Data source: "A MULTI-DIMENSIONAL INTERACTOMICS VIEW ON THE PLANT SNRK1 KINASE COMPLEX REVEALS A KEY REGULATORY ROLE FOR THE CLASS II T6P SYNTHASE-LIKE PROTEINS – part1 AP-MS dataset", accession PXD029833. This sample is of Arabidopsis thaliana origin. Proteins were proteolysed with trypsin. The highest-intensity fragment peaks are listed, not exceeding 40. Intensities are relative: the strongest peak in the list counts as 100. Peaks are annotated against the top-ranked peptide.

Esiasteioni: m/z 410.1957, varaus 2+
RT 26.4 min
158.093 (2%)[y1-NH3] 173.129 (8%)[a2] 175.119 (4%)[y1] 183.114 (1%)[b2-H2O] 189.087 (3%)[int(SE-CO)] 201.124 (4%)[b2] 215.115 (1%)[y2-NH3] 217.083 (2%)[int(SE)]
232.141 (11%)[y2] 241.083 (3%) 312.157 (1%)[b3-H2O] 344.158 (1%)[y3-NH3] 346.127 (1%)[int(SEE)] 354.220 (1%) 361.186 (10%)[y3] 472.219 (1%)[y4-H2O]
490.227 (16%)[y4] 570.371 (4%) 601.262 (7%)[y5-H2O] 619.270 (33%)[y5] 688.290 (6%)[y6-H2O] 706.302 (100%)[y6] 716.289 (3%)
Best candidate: ISEEEGR
Estimated confidence: very strong, 99%
Mods: none | Molecular formula: C32H54N10O15 | Bond coverage: 6 of 6 | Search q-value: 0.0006 | Order not shown by the fragments: none